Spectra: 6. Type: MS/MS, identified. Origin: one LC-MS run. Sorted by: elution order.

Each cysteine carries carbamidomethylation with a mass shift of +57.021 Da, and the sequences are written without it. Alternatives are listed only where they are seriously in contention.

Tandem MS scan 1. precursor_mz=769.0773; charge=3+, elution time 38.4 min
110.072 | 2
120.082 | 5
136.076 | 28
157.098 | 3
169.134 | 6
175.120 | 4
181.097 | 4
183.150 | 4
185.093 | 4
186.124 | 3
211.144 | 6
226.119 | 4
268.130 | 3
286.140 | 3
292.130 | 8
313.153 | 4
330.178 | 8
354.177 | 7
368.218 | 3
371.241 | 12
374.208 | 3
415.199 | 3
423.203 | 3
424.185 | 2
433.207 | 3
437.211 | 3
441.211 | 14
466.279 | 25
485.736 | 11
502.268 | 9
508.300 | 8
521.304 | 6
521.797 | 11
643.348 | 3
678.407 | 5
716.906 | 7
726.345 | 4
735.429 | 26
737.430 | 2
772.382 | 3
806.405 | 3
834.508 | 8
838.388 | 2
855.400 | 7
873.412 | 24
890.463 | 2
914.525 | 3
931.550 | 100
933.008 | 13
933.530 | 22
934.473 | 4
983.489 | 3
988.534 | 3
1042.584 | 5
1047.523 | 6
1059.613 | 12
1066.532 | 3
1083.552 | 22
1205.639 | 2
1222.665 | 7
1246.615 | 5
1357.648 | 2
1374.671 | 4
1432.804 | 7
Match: SPQQPSTFPLYQPVGGIHPVR
Estimated confidence: almost certain, 99%
Modified residues: none | Elemental formula: C106H161N29O29 | Precursor mass error: +3.7 ppm | From protein: Phospholipid scramblase 4 (PLSCR4, Q9NRQ2) | Precursor neutral mass: 2304.210 Da
Annotation:
110.072 | 2 = Imm-H
120.082 | 5 = Imm-F
136.076 | 28 = Imm-Y
157.098 | 3 = a2
169.134 | 6 = ?
175.120 | 4 = y1
181.097 | 4 = ?
183.150 | 4 = int PL-CO
185.093 | 4 = b2
186.124 | 3 = y3^2
211.144 | 6 = int PL
226.119 | 4 = int PQ
268.130 | 3 = int PST-H2O
286.140 | 3 = int PST
292.130 | 8 = int YQ
313.153 | 4 = b3
330.178 | 8 = ?
354.177 | 7 = int PQQ
368.218 | 3 = y7^2
371.241 | 12 = y3
374.208 | 3 = int PLY
415.199 | 3 = ?
423.203 | 3 = b4-H2O
424.185 | 2 = b4-NH3
433.207 | 3 = int PSTF
437.211 | 3 = ?
441.211 | 14 = b4
466.279 | 25 = y9^2
485.736 | 11 = ?
502.268 | 9 = int PLYQ
508.300 | 8 = y4
521.304 | 6 = ?
521.797 | 11 = y10-NH3^2
643.348 | 3 = int PSTFPL
678.407 | 5 = y6
716.906 | 7 = y13^2
726.345 | 4 = b7
735.429 | 26 = y7
737.430 | 2 = ?
772.382 | 3 = ?
806.405 | 3 = ?
834.508 | 8 = ?
838.388 | 2 = ?
855.400 | 7 = b8-H2O
873.412 | 24 = b8
890.463 | 2 = ?
914.525 | 3 = y9-NH3
931.550 | 100 = y9
933.008 | 13 = y17^2
933.530 | 22 = ?
934.473 | 4 = ?
983.489 | 3 = ?
988.534 | 3 = y18-NH3^2
1042.584 | 5 = y10-NH3
1047.523 | 6 = ?
1059.613 | 12 = y10
1066.532 | 3 = b10-NH3
1083.552 | 22 = b10
1205.639 | 2 = y11-NH3
1222.665 | 7 = y11
1246.615 | 5 = b11
1357.648 | 2 = b12-NH3
1374.671 | 4 = b12
1432.804 | 7 = y13

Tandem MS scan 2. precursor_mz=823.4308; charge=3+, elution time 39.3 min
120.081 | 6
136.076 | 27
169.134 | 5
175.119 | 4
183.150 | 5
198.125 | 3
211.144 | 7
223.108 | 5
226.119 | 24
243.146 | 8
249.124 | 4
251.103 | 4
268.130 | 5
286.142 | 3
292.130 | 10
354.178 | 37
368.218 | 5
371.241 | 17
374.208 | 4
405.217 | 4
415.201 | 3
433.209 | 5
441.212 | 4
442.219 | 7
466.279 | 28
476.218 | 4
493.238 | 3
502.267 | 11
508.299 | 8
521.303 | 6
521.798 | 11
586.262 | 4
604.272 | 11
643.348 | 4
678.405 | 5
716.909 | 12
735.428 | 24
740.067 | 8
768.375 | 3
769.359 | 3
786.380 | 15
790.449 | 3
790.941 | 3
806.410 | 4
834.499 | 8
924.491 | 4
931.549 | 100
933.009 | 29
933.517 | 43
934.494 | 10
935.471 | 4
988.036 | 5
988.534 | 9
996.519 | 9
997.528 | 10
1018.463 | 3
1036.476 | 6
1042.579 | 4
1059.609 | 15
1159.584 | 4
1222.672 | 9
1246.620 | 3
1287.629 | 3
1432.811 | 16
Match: YSPQQPSTFPLYQPVGGIHPVR
Estimated confidence: almost certain, 99%
Modified residues: none | Elemental formula: C115H170N30O31 | Precursor mass error: +2.3 ppm | From protein: Phospholipid scramblase 4 (PLSCR4, Q9NRQ2) | Precursor neutral mass: 2467.271 Da
Annotation:
120.081 | 6 = Imm-F
136.076 | 27 = Imm-Y
169.134 | 5 = ?
175.119 | 4 = y1
183.150 | 5 = int PL-CO
198.125 | 3 = int PQ-CO
211.144 | 7 = int PL
223.108 | 5 = a2
226.119 | 24 = int PQ
243.146 | 8 = ?
249.124 | 4 = int TF
251.103 | 4 = b2
268.130 | 5 = int PST-H2O
286.142 | 3 = int PST
292.130 | 10 = int YQ
354.178 | 37 = int PQQ
368.218 | 5 = y7^2
371.241 | 17 = y3
374.208 | 4 = int PLY
405.217 | 4 = int LYQ
415.201 | 3 = ?
433.209 | 5 = int PSTF
441.212 | 4 = int SPQQ
442.219 | 7 = ?
466.279 | 28 = y9^2
476.218 | 4 = b4
493.238 | 3 = ?
502.267 | 11 = int PLYQ
508.299 | 8 = y4
521.303 | 6 = ?
521.798 | 11 = y10-NH3^2
586.262 | 4 = b5-H2O
604.272 | 11 = b5
643.348 | 4 = int PSTFPL
678.405 | 5 = y6
716.909 | 12 = y13^2
735.428 | 24 = y7
740.067 | 8 = y20^3
768.375 | 3 = ?
769.359 | 3 = ?
786.380 | 15 = ?
790.449 | 3 = y14^2
790.941 | 3 = ?
806.410 | 4 = ?
834.499 | 8 = y8
924.491 | 4 = y17-NH3^2
931.549 | 100 = y9
933.009 | 29 = y17^2
933.517 | 43 = y17^2 M+1
934.494 | 10 = ?
935.471 | 4 = ?
988.036 | 5 = y18-H2O^2
988.534 | 9 = y18-NH3^2
996.519 | 9 = ?
997.528 | 10 = ?
1018.463 | 3 = b9-H2O
1036.476 | 6 = b9
1042.579 | 4 = y10-NH3
1059.609 | 15 = y10
1159.584 | 4 = ?
1222.672 | 9 = y11
1246.620 | 3 = b11
1287.629 | 3 = ?
1432.811 | 16 = y13

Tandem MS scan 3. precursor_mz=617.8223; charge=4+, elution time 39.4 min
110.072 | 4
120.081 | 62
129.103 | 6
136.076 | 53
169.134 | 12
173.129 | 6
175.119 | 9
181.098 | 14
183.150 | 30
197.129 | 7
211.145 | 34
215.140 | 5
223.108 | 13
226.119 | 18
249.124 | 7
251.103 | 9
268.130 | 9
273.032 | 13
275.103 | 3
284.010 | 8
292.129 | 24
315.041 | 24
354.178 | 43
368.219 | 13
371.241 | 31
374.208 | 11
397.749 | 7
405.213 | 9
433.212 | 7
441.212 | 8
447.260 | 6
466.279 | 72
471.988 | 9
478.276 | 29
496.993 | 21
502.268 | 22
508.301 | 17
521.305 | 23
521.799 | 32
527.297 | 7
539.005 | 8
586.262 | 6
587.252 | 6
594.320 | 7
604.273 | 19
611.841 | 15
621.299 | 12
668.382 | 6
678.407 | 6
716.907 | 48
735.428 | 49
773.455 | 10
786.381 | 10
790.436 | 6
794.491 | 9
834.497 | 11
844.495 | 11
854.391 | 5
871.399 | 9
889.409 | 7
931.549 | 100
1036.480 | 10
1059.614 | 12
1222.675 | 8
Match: YSPQQPSTFPLYQPVGGIHPVR
Estimated confidence: almost certain, 99%
Modified residues: none | Elemental formula: C115H170N30O31 | Precursor mass error: -1.9 ppm | From protein: Phospholipid scramblase 4 (PLSCR4, Q9NRQ2) | Precursor neutral mass: 2467.260 Da
Annotation:
110.072 | 4 = Imm-H
120.081 | 62 = Imm-F
129.103 | 6 = ?
136.076 | 53 = Imm-Y
169.134 | 12 = int PV-CO
173.129 | 6 = ?
175.119 | 9 = y1
181.098 | 14 = ?
183.150 | 30 = int PL-CO
197.129 | 7 = int PV
211.145 | 34 = int PL
215.140 | 5 = ?
223.108 | 13 = a2
226.119 | 18 = int PQ
249.124 | 7 = int TF
251.103 | 9 = b2
268.130 | 9 = ?
273.032 | 13 = ?
275.103 | 3 = ?
284.010 | 8 = ?
292.129 | 24 = int YQ
315.041 | 24 = ?
354.178 | 43 = int PQQ
368.219 | 13 = y7^2
371.241 | 31 = y3
374.208 | 11 = int PLY
397.749 | 7 = ?
405.213 | 9 = int LYQ
433.212 | 7 = int PSTF
441.212 | 8 = int SPQQ
447.260 | 6 = ?
466.279 | 72 = y9^2
471.988 | 9 = ?
478.276 | 29 = y13^3
496.993 | 21 = ?
502.268 | 22 = int PLYQ
508.301 | 17 = y4
521.305 | 23 = ?
521.799 | 32 = y10-NH3^2
527.297 | 7 = y14^3
539.005 | 8 = ?
586.262 | 6 = b5-H2O
587.252 | 6 = b5-NH3
594.320 | 7 = ?
604.273 | 19 = b5
611.841 | 15 = y11^2
621.299 | 12 = ?
668.382 | 6 = y12^2
678.407 | 6 = y6
716.907 | 48 = y13^2
735.428 | 49 = y7
773.455 | 10 = ?
786.381 | 10 = ?
790.436 | 6 = y14^2
794.491 | 9 = ?
834.497 | 11 = y8
844.495 | 11 = ?
854.391 | 5 = ?
871.399 | 9 = b8-H2O
889.409 | 7 = b8
931.549 | 100 = y9
1036.480 | 10 = b9
1059.614 | 12 = y10
1222.675 | 8 = y11

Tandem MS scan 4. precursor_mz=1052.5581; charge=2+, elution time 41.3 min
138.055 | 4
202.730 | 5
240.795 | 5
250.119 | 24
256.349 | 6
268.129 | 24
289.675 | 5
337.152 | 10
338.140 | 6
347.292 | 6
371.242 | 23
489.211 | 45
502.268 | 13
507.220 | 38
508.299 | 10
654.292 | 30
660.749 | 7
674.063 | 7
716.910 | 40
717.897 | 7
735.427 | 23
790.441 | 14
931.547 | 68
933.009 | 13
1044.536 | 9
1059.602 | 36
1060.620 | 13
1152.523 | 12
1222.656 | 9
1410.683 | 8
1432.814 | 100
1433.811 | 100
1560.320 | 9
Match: (-17.03)-QQPSTFPLYQPVGGIHPVR
Estimated confidence: almost certain, 99%
Modified residues: cyclisation to pyroglutamate on the N-terminus | Elemental formula: C98H146N26O26 | Precursor mass error: +5.5 ppm | From protein: Phospholipid scramblase 4 (PLSCR4, Q9NRQ2) | Precursor neutral mass: 2103.102 Da
Annotation:
138.055 | 4 = ?
202.730 | 5 = ?
240.795 | 5 = ?
250.119 | 24 = ?
256.349 | 6 = ?
268.129 | 24 = ?
289.675 | 5 = ?
337.152 | 10 = b3
338.140 | 6 = ?
347.292 | 6 = ?
371.242 | 23 = y3
489.211 | 45 = ?
502.268 | 13 = int PLYQ
507.220 | 38 = b5-H2O
508.299 | 10 = y4
654.292 | 30 = b6-H2O
660.749 | 7 = ?
674.063 | 7 = ?
716.910 | 40 = y13^2
717.897 | 7 = ?
735.427 | 23 = y7
790.441 | 14 = y14^2
931.547 | 68 = y9
933.009 | 13 = y17^2
1044.536 | 9 = ?
1059.602 | 36 = y10
1060.620 | 13 = ?
1152.523 | 12 = ?
1222.656 | 9 = y11
1410.683 | 8 = ?
1432.814 | 100 = y13
1433.811 | 100 = y13 M+1
1560.320 | 9 = ?

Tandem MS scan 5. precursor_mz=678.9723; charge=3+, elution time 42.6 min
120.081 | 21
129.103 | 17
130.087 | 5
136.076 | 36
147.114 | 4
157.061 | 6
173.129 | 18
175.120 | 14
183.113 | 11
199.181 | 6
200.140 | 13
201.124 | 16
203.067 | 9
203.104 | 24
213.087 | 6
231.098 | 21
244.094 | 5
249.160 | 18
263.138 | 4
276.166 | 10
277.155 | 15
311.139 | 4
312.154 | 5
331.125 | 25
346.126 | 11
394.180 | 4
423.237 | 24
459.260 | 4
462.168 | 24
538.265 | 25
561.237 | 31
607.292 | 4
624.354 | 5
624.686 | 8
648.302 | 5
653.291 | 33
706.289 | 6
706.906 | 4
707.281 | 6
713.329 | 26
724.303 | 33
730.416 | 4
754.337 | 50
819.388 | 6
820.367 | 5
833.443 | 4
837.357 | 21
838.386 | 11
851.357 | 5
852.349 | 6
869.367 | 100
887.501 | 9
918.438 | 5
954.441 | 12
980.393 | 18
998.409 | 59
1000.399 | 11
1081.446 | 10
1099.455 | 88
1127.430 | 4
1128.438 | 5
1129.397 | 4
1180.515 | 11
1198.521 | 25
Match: SDQMVYIVTEDTDDFTR
Estimated confidence: almost certain, 99%
Modified residues: none | Elemental formula: C86H131N21O34S | Precursor mass error: +3.1 ppm | From protein: Phospholipid scramblase 4 (PLSCR4, Q9NRQ2) | Precursor neutral mass: 2033.895 Da
Annotation:
120.081 | 21 = Imm-F
129.103 | 17 = ?
130.087 | 5 = ?
136.076 | 36 = Imm-Y
147.114 | 4 = ?
157.061 | 6 = ?
173.129 | 18 = int VT-CO
175.120 | 14 = y1
183.113 | 11 = int VT-H2O
199.181 | 6 = ?
200.140 | 13 = ?
201.124 | 16 = int VT
203.067 | 9 = b2
203.104 | 24 = int TE-CO
213.087 | 6 = int TE-H2O
231.098 | 21 = int TE
244.094 | 5 = int DQ
249.160 | 18 = int YI-CO
263.138 | 4 = int VY
276.166 | 10 = y2
277.155 | 15 = int YI
311.139 | 4 = ?
312.154 | 5 = ?
331.125 | 25 = b3
346.126 | 11 = int TED
394.180 | 4 = int MVY
423.237 | 24 = y3
459.260 | 4 = ?
462.168 | 24 = b4
538.265 | 25 = y4
561.237 | 31 = b5
607.292 | 4 = ?
624.354 | 5 = ?
624.686 | 8 = ?
648.302 | 5 = ?
653.291 | 33 = y5
706.289 | 6 = b6-H2O
706.906 | 4 = ?
707.281 | 6 = b6-NH3
713.329 | 26 = ?
724.303 | 33 = b6
730.416 | 4 = ?
754.337 | 50 = y6
819.388 | 6 = ?
820.367 | 5 = b7-NH3
833.443 | 4 = ?
837.357 | 21 = ?
838.386 | 11 = ?
851.357 | 5 = y7-H2O
852.349 | 6 = y7-NH3
869.367 | 100 = y7
887.501 | 9 = ?
918.438 | 5 = b8-H2O
954.441 | 12 = ?
980.393 | 18 = y8-H2O
998.409 | 59 = y8
1000.399 | 11 = ?
1081.446 | 10 = y9-H2O
1099.455 | 88 = y9
1127.430 | 4 = ?
1128.438 | 5 = ?
1129.397 | 4 = ?
1180.515 | 11 = y10-H2O
1198.521 | 25 = y10

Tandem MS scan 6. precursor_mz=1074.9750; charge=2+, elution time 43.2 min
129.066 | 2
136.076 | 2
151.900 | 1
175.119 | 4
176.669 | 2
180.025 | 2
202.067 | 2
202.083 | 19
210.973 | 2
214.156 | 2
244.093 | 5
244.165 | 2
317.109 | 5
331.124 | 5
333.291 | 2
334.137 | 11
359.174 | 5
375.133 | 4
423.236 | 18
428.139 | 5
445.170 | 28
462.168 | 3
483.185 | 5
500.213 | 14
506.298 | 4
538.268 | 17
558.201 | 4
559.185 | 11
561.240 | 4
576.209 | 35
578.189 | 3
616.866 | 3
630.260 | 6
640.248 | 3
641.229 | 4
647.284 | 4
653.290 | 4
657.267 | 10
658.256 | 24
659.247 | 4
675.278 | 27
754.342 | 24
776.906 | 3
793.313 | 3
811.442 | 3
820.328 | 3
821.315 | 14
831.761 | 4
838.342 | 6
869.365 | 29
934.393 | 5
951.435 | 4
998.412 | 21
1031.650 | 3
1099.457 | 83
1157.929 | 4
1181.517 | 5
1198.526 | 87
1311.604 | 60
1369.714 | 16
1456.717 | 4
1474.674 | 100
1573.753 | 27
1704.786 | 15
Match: NSDQMVYIVTEDTDDFTR
Estimated confidence: almost certain, 99%
Modified residues: none | Elemental formula: C90H137N23O36S | Precursor mass error: +1.7 ppm | From protein: Phospholipid scramblase 4 (PLSCR4, Q9NRQ2) | Precursor neutral mass: 2147.935 Da
Annotation:
129.066 | 2 = ?
136.076 | 2 = Imm-Y
151.900 | 1 = ?
175.119 | 4 = y1
176.669 | 2 = ?
180.025 | 2 = ?
202.067 | 2 = ?
202.083 | 19 = b2
210.973 | 2 = ?
214.156 | 2 = ?
244.093 | 5 = int DQ
244.165 | 2 = ?
317.109 | 5 = b3
331.124 | 5 = int SDQ
333.291 | 2 = ?
334.137 | 11 = ?
359.174 | 5 = int QMV
375.133 | 4 = int DQM
423.236 | 18 = y3
428.139 | 5 = b4-NH3
445.170 | 28 = b4
462.168 | 3 = int SDQM
483.185 | 5 = ?
500.213 | 14 = ?
506.298 | 4 = ?
538.268 | 17 = y4
558.201 | 4 = b5-H2O
559.185 | 11 = b5-NH3
561.240 | 4 = ?
576.209 | 35 = b5
578.189 | 3 = ?
616.866 | 3 = ?
630.260 | 6 = ?
640.248 | 3 = ?
641.229 | 4 = ?
647.284 | 4 = a6
653.290 | 4 = y5
657.267 | 10 = b6-H2O
658.256 | 24 = b6-NH3
659.247 | 4 = ?
675.278 | 27 = b6
754.342 | 24 = y6
776.906 | 3 = ?
793.313 | 3 = ?
811.442 | 3 = ?
820.328 | 3 = b7-H2O
821.315 | 14 = b7-NH3
831.761 | 4 = ?
838.342 | 6 = b7
869.365 | 29 = y7
934.393 | 5 = b8-NH3
951.435 | 4 = b8
998.412 | 21 = y8
1031.650 | 3 = ?
1099.457 | 83 = y9
1157.929 | 4 = ?
1181.517 | 5 = ?
1198.526 | 87 = y10
1311.604 | 60 = y11
1369.714 | 16 = ?
1456.717 | 4 = ?
1474.674 | 100 = y12
1573.753 | 27 = y13
1704.786 | 15 = y14

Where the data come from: The sample was prepared from Homo sapiens. Fragmentation method: HCD.